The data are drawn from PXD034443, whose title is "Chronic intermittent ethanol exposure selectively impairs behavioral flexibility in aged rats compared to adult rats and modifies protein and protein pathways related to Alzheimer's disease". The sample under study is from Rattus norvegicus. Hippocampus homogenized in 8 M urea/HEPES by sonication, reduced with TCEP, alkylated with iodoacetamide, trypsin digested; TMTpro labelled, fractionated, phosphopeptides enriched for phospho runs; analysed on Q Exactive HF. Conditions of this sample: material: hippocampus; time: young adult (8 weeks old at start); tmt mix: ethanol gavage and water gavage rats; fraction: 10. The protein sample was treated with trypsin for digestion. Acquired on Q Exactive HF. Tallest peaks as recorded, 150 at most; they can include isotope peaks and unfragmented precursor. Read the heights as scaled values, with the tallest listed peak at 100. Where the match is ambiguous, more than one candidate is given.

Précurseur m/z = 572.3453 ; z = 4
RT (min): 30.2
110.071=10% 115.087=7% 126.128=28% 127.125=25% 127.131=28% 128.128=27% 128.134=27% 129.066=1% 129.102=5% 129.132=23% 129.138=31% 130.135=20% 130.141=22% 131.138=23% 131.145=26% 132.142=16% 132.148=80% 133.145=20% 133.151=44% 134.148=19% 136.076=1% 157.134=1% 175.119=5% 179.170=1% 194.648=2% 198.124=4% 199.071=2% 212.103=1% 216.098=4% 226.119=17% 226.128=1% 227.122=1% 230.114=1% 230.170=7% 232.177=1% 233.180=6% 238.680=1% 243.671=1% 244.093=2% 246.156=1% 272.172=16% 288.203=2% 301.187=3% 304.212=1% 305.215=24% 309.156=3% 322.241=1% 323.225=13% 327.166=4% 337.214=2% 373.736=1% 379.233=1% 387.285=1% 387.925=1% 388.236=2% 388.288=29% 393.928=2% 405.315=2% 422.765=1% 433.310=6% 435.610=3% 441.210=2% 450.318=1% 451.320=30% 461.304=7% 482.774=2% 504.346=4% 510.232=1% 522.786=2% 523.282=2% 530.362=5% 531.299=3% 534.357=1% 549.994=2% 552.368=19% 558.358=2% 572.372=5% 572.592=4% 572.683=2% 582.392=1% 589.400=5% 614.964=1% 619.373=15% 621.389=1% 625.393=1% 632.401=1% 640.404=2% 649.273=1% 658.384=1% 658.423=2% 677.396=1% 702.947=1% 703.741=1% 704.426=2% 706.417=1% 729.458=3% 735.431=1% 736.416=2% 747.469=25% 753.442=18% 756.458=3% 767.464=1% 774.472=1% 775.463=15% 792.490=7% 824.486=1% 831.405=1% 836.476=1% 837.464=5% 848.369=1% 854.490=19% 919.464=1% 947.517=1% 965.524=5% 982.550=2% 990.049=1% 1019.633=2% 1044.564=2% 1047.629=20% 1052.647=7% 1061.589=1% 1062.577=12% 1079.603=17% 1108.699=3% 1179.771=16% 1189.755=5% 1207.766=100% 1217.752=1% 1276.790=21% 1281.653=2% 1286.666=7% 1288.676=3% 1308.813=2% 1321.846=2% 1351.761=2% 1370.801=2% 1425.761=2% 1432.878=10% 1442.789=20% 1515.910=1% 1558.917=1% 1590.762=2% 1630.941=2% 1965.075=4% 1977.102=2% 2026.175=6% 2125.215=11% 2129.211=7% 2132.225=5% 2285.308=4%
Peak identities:
| m/z | ion |
|---|---|
| 126.128 | tag reporter |
| 127.125 | tag reporter |
| 127.131 | tag reporter |
| 128.128 | tag reporter |
| 128.134 | tag reporter |
| 129.132 | tag reporter |
| 129.138 | tag reporter |
| 130.135 | tag reporter |
| 130.141 | tag reporter |
| 131.138 | tag reporter |
| 131.145 | tag reporter |
| 132.142 | tag reporter |
| 132.148 | tag reporter |
| 133.145 | tag reporter |
| 133.151 | tag reporter |
| 134.148 | tag reporter |
| 198.124 | int PQ-28 |
| 212.103 | int QT-18 |
| 216.098 | int TN |
| 226.119 | int PQ |
| 227.122 | int PQ+i |
| 230.114 | int QT |
| 243.671 | b2-18^2 |
| 244.093 | int ADG |
| 301.187 | b3-18^2 |
| 305.215 | cleaved tag |
| 309.156 | int PQT-18 |
| 327.166 | int PQT |
| 379.233 | b5-18^2 |
| 388.236 | b5^2 |
| 405.315 | a1 |
| 433.310 | b1 |
| 435.610 | b7^3 |
| 441.210 | int PQTN |
| 451.320 | y1 |
| 482.774 | y6-18^2 |
| 504.346 | b2 |
| 530.362 | int K(+304.21)P |
| 531.299 | y7-18^2 |
| 534.357 | y2-18 |
| 549.994 | b10^3 |
| 552.368 | y2 |
| 589.400 | int GVK(+304.21) |
| 619.373 | b3 |
| 621.389 | y3-18 |
| 658.384 | b4-18 |
| 658.423 | int K(+304.21)PQ |
| 704.426 | int DGVK(+304.21) |
| 735.431 | y4-18 |
| 736.416 | y4-17 |
| 747.469 | a5 |
| 753.442 | y4 |
| 756.458 | y8^2 |
| 767.464 | b9^2 |
| 775.463 | b5 |
| 824.486 | b10^2 |
| 836.476 | y5-18 |
| 837.464 | y5-17 |
| 854.490 | y5 |
| 965.524 | y6-17 |
| 982.550 | y6 |
| 1061.589 | y7-18 |
| 1062.577 | y7-17 |
| 1079.603 | y7 |
| 1179.771 | a6 |
| 1189.755 | b6-18 |
| 1207.766 | b6 |
| 1432.878 | b8 |
| 1515.910 | b9-18 |
| 1630.941 | b10-17 |
Sequence: (+304.21)-KADGVK(+304.21)PQTNSTK(+304.21), probability 0.80; else K(+304.21)ADGVK(+304.21)PQTNSTK(+304.21), probability 0.20
The site of the modification is ambiguous.
Species: Rattus norvegicus